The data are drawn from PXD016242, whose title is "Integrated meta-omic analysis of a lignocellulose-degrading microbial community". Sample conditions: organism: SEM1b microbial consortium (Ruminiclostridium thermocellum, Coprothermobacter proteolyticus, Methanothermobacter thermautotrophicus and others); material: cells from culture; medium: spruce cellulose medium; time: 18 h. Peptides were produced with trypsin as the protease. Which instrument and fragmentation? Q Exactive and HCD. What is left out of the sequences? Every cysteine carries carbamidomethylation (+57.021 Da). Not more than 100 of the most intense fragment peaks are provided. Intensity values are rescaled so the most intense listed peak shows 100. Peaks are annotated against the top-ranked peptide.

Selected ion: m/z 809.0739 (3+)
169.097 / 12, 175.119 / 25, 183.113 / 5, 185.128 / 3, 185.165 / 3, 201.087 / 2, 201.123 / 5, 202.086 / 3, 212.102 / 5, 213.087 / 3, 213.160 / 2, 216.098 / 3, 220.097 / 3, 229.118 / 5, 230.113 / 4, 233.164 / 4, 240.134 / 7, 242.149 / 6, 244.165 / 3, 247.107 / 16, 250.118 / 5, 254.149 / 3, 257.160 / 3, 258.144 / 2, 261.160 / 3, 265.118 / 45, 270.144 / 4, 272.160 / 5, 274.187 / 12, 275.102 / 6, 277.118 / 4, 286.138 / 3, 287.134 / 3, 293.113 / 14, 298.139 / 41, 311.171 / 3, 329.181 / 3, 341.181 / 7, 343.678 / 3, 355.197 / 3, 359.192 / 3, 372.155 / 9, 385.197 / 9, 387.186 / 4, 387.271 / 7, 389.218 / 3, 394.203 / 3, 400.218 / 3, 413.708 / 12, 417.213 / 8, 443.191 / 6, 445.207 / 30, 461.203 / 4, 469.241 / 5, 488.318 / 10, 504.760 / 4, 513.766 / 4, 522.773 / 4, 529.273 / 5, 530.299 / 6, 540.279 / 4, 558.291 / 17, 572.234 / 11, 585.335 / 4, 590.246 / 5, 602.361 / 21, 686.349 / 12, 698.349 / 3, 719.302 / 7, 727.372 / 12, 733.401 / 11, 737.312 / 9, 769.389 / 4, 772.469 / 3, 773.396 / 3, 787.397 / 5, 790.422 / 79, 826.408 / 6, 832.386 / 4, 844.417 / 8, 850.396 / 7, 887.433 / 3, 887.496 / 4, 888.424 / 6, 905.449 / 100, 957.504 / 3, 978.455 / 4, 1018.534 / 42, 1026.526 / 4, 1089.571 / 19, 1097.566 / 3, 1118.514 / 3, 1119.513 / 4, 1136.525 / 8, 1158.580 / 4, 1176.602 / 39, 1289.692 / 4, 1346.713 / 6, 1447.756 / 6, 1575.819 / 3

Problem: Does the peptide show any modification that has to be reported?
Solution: No modifications to list.

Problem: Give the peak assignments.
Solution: 175.119 -> y1, 274.187 -> y2, 387.271 -> y3, 488.318 -> y4, 602.361 -> y5, 733.401 -> y6, 790.422 -> y7, 905.449 -> y8, 1018.534 -> y9, 1089.571 -> y10, 1176.602 -> y11, 1289.692 -> y12, 1346.713 -> y13, 1447.756 -> y14, 1575.819 -> y15, 293.113 -> b2, 461.203 -> b4, 590.246 -> b5, 737.312 -> b6, 850.396 -> b7, 978.455 -> b8, 1136.525 -> b10, 257.160 -> y2-NH3, 585.335 -> y5-NH3, 773.396 -> y7-NH3, 887.433 -> y8-H2O, 888.424 -> y8-NH3, 275.102 -> b2-H2O, 372.155 -> b3-H2O, 443.191 -> b4-H2O, 572.234 -> b5-H2O, 719.302 -> b6-H2O, 832.386 -> b7-H2O, 1118.514 -> b10-H2O, 265.118 -> a2, 169.097 -> int PA, 183.113 -> int IS-H2O, 185.128 -> int AI, 185.165 -> int LV-CO, 201.087 -> int AE, 201.123 -> int IS, 212.102 -> int QT-H2O, 213.160 -> int LV, 216.098 -> int NT, 229.118 -> int ID, 230.113 -> int QT, 233.164 -> int FI-CO, 240.134 -> int GIS-H2O, 242.149 -> int IQ, 254.149 -> int TGI-H2O, 258.144 -> int GIS, 261.160 -> int FI, 272.160 -> int TGI, 277.118 -> int EF, 286.138 -> int IDG, 287.134 -> int QTG, 298.139 -> int PAE, 311.171 -> int NTL-H2O, 329.181 -> int NTL, 359.192 -> int TGIS, 387.186 -> int SAID, 389.218 -> int FIQ, 400.218 -> int IQTG, 445.207 -> int PAEF, 558.291 -> int PAEFI, 686.349 -> int PAEFIQ, 1119.513 -> b10-H2O 13C

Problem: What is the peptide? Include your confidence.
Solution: {"EYPAEFIQTGISAIDGMNTLVR": 0.99}

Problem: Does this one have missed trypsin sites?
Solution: There are none.

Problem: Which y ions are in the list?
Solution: y1, y2, y3, y4, y5, y6, y7, y8, y9, y10, y11, y12, y13, y14 and y15.